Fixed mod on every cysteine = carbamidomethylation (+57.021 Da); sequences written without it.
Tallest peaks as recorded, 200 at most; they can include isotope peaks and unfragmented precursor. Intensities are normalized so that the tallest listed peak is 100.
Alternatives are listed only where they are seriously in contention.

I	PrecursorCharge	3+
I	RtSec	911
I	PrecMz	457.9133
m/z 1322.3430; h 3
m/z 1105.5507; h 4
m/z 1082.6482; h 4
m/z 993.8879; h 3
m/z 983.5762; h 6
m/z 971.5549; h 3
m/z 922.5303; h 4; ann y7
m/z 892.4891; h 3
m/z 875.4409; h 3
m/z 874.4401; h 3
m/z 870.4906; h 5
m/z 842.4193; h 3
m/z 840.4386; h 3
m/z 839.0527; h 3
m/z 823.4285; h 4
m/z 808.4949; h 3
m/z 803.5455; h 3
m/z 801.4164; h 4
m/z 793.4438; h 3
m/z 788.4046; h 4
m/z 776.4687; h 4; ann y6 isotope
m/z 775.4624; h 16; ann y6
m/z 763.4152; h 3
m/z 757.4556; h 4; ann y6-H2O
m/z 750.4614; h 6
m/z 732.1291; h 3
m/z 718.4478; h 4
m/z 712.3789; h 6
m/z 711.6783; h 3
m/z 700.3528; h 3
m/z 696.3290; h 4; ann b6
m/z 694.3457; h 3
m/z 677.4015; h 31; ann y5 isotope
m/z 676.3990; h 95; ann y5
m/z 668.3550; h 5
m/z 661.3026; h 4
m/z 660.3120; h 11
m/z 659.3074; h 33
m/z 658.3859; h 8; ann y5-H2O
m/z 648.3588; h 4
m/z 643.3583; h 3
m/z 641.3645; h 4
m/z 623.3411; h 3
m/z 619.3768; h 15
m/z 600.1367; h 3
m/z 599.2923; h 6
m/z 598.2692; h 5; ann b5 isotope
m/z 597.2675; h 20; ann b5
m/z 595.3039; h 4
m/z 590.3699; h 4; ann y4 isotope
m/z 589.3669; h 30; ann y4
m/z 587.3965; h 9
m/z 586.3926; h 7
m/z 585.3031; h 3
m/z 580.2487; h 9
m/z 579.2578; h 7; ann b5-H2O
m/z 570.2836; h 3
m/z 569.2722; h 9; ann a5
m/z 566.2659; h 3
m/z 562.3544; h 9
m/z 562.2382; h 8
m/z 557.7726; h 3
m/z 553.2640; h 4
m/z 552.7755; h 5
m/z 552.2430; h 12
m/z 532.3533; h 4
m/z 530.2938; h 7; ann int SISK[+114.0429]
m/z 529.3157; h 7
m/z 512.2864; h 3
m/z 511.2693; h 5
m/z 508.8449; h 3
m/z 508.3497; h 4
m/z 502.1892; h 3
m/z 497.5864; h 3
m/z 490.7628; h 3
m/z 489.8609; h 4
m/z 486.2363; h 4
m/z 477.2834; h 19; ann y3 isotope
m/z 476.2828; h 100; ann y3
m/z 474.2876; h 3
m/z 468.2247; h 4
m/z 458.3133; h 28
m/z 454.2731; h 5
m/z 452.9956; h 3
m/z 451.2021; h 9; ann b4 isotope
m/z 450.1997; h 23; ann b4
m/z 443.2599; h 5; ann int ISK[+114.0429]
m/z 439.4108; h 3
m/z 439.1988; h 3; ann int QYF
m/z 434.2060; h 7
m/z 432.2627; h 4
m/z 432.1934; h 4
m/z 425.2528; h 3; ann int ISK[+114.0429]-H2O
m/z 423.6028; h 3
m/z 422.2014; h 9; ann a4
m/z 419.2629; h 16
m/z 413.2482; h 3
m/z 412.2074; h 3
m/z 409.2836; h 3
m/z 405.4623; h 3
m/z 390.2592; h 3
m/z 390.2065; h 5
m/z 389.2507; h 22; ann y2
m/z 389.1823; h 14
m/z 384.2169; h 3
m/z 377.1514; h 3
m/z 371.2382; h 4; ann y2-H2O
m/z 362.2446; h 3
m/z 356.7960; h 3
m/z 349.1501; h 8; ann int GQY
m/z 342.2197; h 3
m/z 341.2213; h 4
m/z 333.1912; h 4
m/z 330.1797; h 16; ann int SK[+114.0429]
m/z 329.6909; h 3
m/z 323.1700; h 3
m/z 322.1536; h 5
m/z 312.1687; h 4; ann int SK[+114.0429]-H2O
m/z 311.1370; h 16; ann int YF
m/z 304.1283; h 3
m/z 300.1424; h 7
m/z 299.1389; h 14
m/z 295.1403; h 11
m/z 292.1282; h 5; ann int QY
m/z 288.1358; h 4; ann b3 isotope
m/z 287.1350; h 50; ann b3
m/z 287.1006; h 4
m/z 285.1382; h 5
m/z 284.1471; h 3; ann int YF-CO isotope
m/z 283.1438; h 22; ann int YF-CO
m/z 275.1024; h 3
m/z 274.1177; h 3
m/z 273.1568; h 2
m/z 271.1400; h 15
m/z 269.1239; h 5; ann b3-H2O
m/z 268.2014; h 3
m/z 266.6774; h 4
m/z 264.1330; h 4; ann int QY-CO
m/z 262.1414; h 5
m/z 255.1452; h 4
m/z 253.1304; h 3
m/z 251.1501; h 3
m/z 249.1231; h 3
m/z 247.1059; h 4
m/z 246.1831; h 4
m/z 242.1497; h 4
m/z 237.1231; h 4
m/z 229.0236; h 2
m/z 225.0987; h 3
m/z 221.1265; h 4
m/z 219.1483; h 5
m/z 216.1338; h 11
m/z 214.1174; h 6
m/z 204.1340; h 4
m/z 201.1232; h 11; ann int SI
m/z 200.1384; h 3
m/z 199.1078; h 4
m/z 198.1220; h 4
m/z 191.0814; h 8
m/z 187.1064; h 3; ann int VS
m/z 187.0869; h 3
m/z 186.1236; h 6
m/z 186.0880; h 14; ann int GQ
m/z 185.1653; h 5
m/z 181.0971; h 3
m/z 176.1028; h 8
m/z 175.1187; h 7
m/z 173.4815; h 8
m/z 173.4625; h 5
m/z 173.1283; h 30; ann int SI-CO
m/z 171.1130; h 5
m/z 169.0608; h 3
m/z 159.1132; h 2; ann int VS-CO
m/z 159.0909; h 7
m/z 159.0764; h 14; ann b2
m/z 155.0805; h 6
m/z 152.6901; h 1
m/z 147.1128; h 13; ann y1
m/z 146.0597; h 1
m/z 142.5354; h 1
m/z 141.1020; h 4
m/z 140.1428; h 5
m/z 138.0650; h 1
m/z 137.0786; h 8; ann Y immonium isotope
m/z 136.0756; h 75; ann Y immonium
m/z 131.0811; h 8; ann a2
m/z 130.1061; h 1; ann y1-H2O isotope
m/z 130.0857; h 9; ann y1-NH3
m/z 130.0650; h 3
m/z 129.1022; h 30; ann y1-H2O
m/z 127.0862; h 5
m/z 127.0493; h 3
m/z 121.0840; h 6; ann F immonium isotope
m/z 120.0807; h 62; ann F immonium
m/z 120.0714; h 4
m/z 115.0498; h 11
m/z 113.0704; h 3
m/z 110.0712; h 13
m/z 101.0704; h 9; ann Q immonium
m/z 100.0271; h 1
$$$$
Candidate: TGQYFVSISK[+114.0429]K (confidence 99%)
Error: -1.0 ppm
Backbone bonds with an ion: 9 of 10
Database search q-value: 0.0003
Species: Mus musculus
Precursor neutral mass: 1370.718 Da

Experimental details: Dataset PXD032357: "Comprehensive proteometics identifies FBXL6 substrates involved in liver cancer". Origin (species): Mus musculus. The sample: material: liver tissue; health: normal tissue. Proteolytic enzyme: trypsin. Instrument: Orbitrap Fusion (fragmentation by HCD).